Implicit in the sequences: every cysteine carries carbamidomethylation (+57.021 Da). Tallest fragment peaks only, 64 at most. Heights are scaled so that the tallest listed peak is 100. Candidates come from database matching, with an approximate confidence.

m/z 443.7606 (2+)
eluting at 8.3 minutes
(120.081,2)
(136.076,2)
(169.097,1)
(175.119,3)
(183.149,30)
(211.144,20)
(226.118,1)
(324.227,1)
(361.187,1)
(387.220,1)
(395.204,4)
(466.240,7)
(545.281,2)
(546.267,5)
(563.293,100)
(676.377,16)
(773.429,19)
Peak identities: y1 (175.119) | y3 (395.204) | y4 (466.240) | y5 (563.293) | y6 (676.377) | y7 (773.429) | y7++ (387.220) | b2 (211.144) | b3 (324.227) | y5-NH3 (546.267) | a2 (183.149) | internal-PA (169.097) | internal-PAG (226.118) | Y immonium (136.076)
Sequence: IPLPAGYR (0.99)
PTMs: none
Theoretical neutral mass: 885.5072 Da
Precursor mass error: -0.7 ppm
Observed mass: 885.507 Da

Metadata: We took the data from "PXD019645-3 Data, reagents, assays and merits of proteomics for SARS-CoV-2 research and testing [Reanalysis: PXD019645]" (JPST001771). Sample details: material: cells. Digestion protease: trypsin. Instrument = Orbitrap Fusion Lumos.